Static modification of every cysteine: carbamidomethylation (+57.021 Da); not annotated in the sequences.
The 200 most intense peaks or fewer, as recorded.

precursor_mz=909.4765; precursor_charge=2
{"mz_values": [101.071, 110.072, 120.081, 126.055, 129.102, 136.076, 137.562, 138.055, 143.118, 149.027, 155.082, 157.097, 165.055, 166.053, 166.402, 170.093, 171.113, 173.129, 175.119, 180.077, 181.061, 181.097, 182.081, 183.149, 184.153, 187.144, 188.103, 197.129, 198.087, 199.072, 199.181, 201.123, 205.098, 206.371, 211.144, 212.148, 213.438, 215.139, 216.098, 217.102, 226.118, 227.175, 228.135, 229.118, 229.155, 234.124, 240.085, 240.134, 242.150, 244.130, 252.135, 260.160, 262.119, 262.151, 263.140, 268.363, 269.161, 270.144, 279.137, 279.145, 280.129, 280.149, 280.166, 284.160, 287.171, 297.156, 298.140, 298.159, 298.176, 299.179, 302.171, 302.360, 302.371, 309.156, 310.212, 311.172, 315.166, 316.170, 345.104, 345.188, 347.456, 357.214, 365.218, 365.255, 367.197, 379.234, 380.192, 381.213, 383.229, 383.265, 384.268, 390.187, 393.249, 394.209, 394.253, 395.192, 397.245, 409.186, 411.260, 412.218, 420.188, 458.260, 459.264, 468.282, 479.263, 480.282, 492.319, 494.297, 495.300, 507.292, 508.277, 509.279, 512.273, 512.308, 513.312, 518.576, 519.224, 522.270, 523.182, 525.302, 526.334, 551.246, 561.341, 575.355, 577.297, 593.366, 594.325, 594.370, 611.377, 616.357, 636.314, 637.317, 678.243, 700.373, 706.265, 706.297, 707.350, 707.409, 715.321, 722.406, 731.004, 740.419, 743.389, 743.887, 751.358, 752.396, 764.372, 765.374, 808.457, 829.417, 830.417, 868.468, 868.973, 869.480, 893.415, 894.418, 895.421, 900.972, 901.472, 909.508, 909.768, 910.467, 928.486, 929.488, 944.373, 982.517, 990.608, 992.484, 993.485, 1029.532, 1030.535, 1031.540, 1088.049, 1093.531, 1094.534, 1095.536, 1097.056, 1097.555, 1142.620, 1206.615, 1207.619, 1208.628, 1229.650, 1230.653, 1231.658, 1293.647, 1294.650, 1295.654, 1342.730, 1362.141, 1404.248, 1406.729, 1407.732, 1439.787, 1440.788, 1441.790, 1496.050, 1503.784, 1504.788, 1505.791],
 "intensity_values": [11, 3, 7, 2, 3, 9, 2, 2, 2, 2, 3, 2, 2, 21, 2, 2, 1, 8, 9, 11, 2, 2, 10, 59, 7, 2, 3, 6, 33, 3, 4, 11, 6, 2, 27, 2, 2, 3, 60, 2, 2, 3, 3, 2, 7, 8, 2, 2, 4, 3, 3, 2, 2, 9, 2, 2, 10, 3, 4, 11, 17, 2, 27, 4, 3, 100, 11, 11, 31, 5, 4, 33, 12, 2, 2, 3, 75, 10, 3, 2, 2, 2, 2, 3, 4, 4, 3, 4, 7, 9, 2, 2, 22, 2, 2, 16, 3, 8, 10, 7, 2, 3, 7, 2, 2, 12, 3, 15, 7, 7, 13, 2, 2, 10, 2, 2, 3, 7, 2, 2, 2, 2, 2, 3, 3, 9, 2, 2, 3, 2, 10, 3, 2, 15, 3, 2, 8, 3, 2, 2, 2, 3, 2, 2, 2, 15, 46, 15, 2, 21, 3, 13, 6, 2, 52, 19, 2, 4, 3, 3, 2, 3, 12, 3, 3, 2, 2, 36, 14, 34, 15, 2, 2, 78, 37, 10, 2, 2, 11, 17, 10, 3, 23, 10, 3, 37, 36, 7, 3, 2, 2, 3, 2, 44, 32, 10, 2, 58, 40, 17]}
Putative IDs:
1. QSVPISITVEGANIM(+15.99)SR: 0.99
Modified residues: oxidation on M15 | Precursor error: +1.7 ppm | Backbone bonds with an ion: 15 of 16 | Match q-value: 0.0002 | Neutral mass: 1816.938 Da | Termini: one end was not made by the enzyme | Residues whose order the peaks leave open: Q1-S2
Peak identities: y1 = 175.12, y2 = 262.15, y3 = 409.19, y4 = 522.27, y5 = 636.31, y6 = 707.35, y7 = 764.37, y8 = 893.42, y9 = 992.48, y10 = 1093.53, y11 = 1206.62, y12 = 1293.65, y13 = 1406.73, y14 = 1503.78, y14^2 = 752.40, b2 = 216.10, b3 = 315.17, b4 = 412.22, b5 = 525.30, y3-64 = 345.19, y7-64 = 700.37, y8-64 = 829.42, y9-64 = 928.49, y10-64 = 1029.53, y11-64 = 1142.62, y12-64 = 1229.65, y13-64 = 1342.73, y14-64 = 1439.79, y14-18^2 = 743.39, y14-17^2 = 743.89, b2-18 = 198.09, b2-17 = 199.07, b3-18 = 297.16, b3-17 = 298.14, b4-18 = 394.21, b4-17 = 395.19, b5-18 = 507.29, b5-17 = 508.28, b6-18 = 594.33, b7-18 = 707.41, b8-18 = 808.46, a1 = 101.07, a2 = 188.10, a3 = 287.17, int(IS-28) = 173.13, int(PI-28) = 183.15, int(IT-28) = 187.14, int(VP) = 197.13, int(IS) = 201.12, int(PI) = 211.14, int(IT) = 215.14, int(NI) = 228.14, int(VE) = 229.12, int(PIS-18) = 280.17, int(SVP) = 284.16, int(PIS) = 298.18, int(SIT) = 302.17, int(VPI) = 310.21, int(SVPI) = 397.25, int(PISI) = 411.26, int(PISIT) = 512.31, int(PISITV) = 611.38, int(PI-28) M+1 = 184.15, int(PI) M+1 = 212.15, b2 M+1 = 217.10, b3-18 M+1 = 298.16, int(PIS) M+1 = 299.18, b3 M+1 = 316.17, b5-17 M+1 = 509.28, int(PISIT) M+1 = 513.31, y5 M+1 = 637.32, y7 M+1 = 765.37, y8-64 M+1 = 830.42, y8 M+1 = 894.42, y8 M+2 = 895.42, y9-64 M+1 = 929.49, y9 M+1 = 993.49, y10-64 M+1 = 1030.54, y10-64 M+2 = 1031.54, y10 M+1 = 1094.53, y10 M+2 = 1095.54, y11 M+1 = 1207.62, y11 M+2 = 1208.63, y12-64 M+1 = 1230.65, y12-64 M+2 = 1231.66, y12 M+1 = 1294.65, y12 M+2 = 1295.65, y13 M+1 = 1407.73, y14-64 M+1 = 1440.79, y14-64 M+2 = 1441.79, y14 M+1 = 1504.79, y14 M+2 = 1505.79

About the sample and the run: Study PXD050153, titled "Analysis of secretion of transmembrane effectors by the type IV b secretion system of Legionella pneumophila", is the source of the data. The sample was prepared from Legionella pneumophila. Peptides were generated by digestion with trypsin. Precursors were fragmented using HCD; instrument: Q Exactive.